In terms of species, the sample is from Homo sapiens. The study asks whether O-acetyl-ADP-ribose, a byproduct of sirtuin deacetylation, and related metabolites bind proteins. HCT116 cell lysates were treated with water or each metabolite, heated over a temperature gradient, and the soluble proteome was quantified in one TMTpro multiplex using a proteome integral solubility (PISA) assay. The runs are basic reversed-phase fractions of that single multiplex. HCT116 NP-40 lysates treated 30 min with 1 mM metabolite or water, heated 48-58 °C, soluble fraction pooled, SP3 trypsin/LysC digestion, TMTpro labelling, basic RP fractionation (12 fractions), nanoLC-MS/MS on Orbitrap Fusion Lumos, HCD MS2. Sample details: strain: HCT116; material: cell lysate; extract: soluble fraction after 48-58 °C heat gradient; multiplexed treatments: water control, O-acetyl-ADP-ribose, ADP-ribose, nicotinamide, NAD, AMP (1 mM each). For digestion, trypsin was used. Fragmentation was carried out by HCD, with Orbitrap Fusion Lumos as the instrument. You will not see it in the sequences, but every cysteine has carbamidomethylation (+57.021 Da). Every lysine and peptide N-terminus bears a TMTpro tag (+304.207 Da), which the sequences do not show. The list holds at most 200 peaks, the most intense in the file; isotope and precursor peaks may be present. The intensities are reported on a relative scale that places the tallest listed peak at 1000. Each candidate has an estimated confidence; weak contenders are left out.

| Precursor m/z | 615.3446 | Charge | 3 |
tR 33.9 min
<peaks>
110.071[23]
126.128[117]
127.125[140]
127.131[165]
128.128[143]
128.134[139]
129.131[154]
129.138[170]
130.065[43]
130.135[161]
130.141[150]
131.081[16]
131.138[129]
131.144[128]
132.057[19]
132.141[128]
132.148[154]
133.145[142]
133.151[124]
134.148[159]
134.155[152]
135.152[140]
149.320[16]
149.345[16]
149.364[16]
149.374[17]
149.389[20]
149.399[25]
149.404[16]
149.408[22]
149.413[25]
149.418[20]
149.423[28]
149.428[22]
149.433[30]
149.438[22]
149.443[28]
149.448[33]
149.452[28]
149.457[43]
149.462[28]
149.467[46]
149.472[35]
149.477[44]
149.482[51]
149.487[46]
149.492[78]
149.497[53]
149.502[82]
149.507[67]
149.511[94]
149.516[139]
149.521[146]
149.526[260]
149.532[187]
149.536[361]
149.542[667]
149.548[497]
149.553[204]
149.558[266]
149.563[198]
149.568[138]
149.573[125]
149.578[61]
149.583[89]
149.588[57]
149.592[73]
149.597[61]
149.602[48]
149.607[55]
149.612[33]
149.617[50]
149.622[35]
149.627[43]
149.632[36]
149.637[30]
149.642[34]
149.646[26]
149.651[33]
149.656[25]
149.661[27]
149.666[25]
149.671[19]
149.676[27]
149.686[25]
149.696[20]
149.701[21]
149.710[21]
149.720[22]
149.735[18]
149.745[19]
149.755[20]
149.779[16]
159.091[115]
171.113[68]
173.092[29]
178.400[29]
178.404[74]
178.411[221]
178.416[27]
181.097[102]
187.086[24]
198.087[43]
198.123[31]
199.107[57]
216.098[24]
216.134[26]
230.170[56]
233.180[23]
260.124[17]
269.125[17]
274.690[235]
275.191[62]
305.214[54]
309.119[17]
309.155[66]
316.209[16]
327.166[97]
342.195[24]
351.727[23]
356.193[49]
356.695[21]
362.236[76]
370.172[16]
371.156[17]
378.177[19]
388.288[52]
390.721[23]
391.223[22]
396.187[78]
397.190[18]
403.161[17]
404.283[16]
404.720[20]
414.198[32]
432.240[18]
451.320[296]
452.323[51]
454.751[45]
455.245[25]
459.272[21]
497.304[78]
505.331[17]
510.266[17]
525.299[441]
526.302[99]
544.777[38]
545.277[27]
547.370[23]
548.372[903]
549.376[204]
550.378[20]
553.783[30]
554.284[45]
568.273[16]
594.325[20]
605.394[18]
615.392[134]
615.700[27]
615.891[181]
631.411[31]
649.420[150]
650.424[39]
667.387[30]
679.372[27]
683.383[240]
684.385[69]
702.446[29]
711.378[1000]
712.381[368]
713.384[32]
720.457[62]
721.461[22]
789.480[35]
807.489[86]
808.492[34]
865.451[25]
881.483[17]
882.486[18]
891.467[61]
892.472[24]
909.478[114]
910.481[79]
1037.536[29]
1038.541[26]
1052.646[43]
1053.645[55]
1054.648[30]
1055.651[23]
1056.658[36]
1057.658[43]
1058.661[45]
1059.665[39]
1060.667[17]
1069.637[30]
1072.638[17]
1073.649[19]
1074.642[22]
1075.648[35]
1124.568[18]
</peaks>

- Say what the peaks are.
  y1 451.32 | y2 548.37 | y2^2 274.69 | y3 649.42 | y4 720.46 | y5 807.49 | b1 362.24 | b2 525.30 | b3 711.38 | b5 909.48 | b6 1037.54 | b7 1124.57 | y3-18 631.41 | y3-18^2 316.21 | y4-18 702.45 | y4-18^2 351.73 | y5-18 789.48 | y6-18^2 459.27 | b5-18 891.47 | a2 497.30 | a3 683.38 | a5 881.48 | internal SAT 260.12 | internal PTQ-18 309.16 | internal PTQ 327.17 | internal PTQS 414.20 | imm. W 159.09 | tag ion 305.21 | reporter 126.13 | reporter 127.13 | reporter 127.13 | reporter 128.13 | reporter 128.13 | reporter 129.13 | reporter 129.14 | reporter 130.14 | reporter 130.14 | reporter 131.14 | reporter 131.14 | reporter 132.14 | reporter 132.15 | reporter 133.15 | reporter 133.15 | reporter 134.15 | reporter 134.16 | reporter 135.15 | y2^2 iso1 275.19 | y1 iso1 452.32 | b2 iso1 526.30 | y2 iso1 549.38 | y2 iso2 550.38 | y3 iso1 650.42 | a3 iso1 684.39 | b3 iso1 712.38 | b3 iso2 713.38 | y4 iso1 721.46 | y5 iso1 808.49 | a5 iso1 882.49 | b5-18 iso1 892.47 | b5 iso1 910.48 | b6 iso1 1038.54

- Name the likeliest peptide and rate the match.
  GYWPTQSATPK
Assignment confidence: 0.99

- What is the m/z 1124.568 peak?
  Ion: b7. m/z: 1124.568. Corresponds to the first 7 residues (GYWPTQS), charge 1+.

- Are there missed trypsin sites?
  No missed sites.